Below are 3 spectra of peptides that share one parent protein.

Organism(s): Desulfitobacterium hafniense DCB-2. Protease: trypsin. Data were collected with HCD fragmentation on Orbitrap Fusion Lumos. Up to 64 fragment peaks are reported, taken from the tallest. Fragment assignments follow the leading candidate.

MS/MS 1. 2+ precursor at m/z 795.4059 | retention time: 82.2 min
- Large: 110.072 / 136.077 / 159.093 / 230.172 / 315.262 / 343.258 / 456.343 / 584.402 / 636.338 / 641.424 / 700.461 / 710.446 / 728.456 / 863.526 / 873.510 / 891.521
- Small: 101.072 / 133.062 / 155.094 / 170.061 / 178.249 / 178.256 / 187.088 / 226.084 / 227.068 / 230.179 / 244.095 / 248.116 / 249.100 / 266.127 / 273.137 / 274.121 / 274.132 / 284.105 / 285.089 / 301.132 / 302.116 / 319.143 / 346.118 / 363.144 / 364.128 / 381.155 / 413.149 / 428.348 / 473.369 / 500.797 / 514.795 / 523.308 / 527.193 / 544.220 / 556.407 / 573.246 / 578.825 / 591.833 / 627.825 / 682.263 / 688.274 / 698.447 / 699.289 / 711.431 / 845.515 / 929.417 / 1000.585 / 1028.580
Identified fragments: 101.072 -> imm Q, 110.072 -> imm H, 133.062 -> y1, 136.077 -> imm Y, 159.093 -> imm W, 230.172 -> tag ion, 244.095 -> internal QD, 266.127 -> internal HQ, 301.132 -> y2-H2O, 302.116 -> y2-NH3, 315.262 -> a1, 319.143 -> y2, 343.258 -> b1, 381.155 -> internal HQD, 428.348 -> a2, 456.343 -> b2, 514.795 -> b7^2, 544.220 -> y4-H2O, 556.407 -> a3, 578.825 -> b8^2, 584.402 -> b3, 627.825 -> b9-NH3^2, 636.338 -> b9^2, 641.424 -> b4, 682.263 -> y5-NH3, 699.289 -> y5, 700.461 -> a5, 710.446 -> b5-H2O, 711.431 -> b5-NH3, 728.456 -> b5, 863.526 -> a6, 873.510 -> b6-H2O, 891.521 -> b6, 1000.585 -> a7, 1028.580 -> b7
Peptide call: [TMT6plex]-ILQGSYHQDWN, 99%

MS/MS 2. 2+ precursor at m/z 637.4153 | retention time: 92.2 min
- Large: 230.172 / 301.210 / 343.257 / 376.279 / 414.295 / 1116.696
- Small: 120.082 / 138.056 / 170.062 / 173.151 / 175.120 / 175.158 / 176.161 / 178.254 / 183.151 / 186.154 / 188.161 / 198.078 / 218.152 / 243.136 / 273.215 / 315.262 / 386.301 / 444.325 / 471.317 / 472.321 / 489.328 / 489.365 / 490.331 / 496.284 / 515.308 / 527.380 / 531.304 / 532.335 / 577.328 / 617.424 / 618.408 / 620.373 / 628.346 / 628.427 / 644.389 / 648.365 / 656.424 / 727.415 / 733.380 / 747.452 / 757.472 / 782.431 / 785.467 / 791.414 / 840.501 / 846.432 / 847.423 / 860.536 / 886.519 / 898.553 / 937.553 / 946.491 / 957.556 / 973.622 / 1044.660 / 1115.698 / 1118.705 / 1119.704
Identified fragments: 230.172 -> tag ion, 273.215 -> a1, 301.210 -> b1, 376.279 -> y1, 386.301 -> a2, 414.295 -> b2, 489.365 -> y2, 527.380 -> b3, 618.408 -> y3, 628.427 -> a4, 656.424 -> b4, 747.452 -> y4, 757.472 -> a5, 785.467 -> b5, 860.536 -> y5, 898.553 -> b6, 973.622 -> y6
Peptide call: [TMT6plex]-AILEEIK[TMT6plex], 99%

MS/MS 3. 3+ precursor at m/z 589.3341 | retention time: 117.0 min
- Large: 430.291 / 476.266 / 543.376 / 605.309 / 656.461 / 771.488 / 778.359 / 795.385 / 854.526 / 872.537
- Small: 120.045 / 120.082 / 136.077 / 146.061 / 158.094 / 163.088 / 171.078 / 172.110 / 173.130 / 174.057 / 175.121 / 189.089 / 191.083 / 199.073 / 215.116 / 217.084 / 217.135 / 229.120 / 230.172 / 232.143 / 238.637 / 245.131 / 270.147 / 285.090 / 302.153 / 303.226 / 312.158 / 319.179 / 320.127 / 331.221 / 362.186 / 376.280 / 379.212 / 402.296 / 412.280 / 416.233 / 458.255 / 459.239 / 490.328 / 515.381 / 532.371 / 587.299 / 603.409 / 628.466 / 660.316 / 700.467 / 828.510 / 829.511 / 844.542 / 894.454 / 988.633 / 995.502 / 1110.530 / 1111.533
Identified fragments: 120.082 -> imm F, 158.094 -> y1-NH3, 175.121 -> y1, 189.089 -> internal DT-CO, 199.073 -> internal DT-H2O, 215.116 -> y2-NH3, 217.084 -> internal DT, 217.135 -> internal PF-CO, 229.120 -> internal ID, 230.172 -> tag ion, 232.143 -> y2, 238.637 -> y4^2, 245.131 -> internal PF, 302.153 -> internal PFG, 303.226 -> a1, 320.127 -> internal W[Trp->Kynurenin]E, 331.221 -> b1, 362.186 -> y3-NH3, 379.212 -> y3, 402.296 -> a2, 412.280 -> b2-H2O, 430.291 -> b2, 458.255 -> y4-H2O, 459.239 -> y4-NH3, 476.266 -> y4, 515.381 -> a3, 543.376 -> b3, 587.299 -> y5-H2O, 605.309 -> y5, 628.466 -> a4, 656.461 -> b4, 771.488 -> b5, 778.359 -> y6-NH3, 795.385 -> y6, 844.542 -> a6, 854.526 -> b6-H2O, 872.537 -> b6, 894.454 -> y7, 995.502 -> y8, 1110.530 -> y9, 1111.533 -> y9 13C
Peptide call: [TMT6plex]-TVLIDTVW[Trp->Kynurenin]EPFGR, 90%

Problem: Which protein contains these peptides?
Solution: Beta-lactamase domain protein (Dhaf_1187, B8G130).

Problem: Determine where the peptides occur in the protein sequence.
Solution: TVLIDTVWEPFGR (45-57), ILQGSYHQDWN (109-119), AILEEIK (323-329).

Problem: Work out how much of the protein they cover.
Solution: The peptides include 31 of the 396 residues of the protein (8%).